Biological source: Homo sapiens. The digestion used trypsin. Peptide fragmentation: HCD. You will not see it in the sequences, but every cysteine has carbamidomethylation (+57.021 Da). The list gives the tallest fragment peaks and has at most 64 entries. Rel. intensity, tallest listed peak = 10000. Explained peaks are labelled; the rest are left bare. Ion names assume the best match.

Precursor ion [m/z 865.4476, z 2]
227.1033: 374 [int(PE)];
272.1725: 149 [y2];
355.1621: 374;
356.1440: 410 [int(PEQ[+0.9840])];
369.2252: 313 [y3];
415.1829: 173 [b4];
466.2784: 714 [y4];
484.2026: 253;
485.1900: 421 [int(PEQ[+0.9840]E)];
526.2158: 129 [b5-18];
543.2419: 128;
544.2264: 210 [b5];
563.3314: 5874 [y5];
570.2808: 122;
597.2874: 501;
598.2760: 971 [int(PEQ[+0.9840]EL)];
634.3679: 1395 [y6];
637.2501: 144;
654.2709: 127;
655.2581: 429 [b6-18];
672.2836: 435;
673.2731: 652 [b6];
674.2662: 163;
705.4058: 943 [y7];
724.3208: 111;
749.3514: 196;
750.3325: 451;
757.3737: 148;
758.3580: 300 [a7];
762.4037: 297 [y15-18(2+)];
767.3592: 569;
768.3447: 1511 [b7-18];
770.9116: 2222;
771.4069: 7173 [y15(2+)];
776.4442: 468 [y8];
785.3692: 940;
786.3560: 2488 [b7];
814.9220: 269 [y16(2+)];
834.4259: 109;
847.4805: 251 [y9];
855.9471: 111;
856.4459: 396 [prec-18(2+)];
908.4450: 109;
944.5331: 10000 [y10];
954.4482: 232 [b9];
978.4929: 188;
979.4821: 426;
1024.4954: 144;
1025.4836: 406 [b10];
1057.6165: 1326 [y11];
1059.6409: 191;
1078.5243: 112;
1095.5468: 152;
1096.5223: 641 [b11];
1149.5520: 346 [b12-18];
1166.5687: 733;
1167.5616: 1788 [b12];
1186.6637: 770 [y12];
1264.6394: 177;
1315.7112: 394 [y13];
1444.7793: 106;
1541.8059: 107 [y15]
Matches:
1. TSPEQ[+0.9840]ELPAAAAPPPPR - 0.90
Modified residues: deamidation on Q5
Formula: C76H120N20O26
Monoisotopic mass: 1728.8683 Da
Precursor error: +7.2 ppm
Bond coverage: 14 of 16
From protein: Sodium- and chloride-dependent glycine transporter 2 (SLC6A5, Q9Y345)
Protein positions: 34-50
Organism: Homo sapiens